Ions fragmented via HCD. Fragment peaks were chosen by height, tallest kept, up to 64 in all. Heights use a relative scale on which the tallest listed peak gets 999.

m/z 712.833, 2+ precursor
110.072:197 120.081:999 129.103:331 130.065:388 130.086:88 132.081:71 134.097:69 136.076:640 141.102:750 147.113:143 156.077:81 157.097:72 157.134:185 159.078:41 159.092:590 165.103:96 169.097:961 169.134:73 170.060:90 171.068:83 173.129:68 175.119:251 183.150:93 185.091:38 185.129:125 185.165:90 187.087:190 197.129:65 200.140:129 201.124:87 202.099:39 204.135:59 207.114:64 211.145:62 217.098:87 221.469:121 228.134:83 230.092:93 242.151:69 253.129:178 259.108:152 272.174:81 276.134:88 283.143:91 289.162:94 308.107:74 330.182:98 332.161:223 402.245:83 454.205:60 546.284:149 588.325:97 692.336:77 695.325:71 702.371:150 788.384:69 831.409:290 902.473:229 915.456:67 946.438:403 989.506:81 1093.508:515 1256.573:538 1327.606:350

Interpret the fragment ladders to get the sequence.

Precursor: m/z 712.833; charge: 2+; neutral mass: 1423.651 Da.

y series, read from the C-terminus, starting from water plus a proton (19.018):
y1 175.119: +156.101 = R
y2 289.162: +114.043 = N
y3 402.245: +113.083 = L/I
y4 588.325: +186.080 = W
y5 702.371: +114.046 = N
y6 831.409: +129.038 = E
y7 946.438: +115.029 = D
y8 1093.508: +147.070 = F
y9 1256.573: +163.065 = Y
y10 1327.606: +71.033 = A
Last y ion to whole peptide (MH+): 97.05 = P

Series: b; read from: N-terminus; start: a proton (1.007):
b2 169.097: +168.090 = possibly A + P (order not shown)
b3 332.161: +163.064 = Y

The sequence assigned to this spectrum is PAYFDENWLNR, and its computed mass is 1423.652 Da. The mass differences alone cannot distinguish L from I.

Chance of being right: 0.99
Marked peaks: imm(F) = 120.081; imm(Y) = 136.076; a2 = 141.102; imm(W) = 159.092; b2 = 169.097; y1 = 175.119; internal-LN-CO = 200.140; internal-LN = 228.134; y2 = 289.162; b3 = 332.161; y3 = 402.245; y4 = 588.325; y5 = 702.371; y6 = 831.409; y7 = 946.438; y8 = 1093.508; y9 = 1256.573; y10 = 1327.606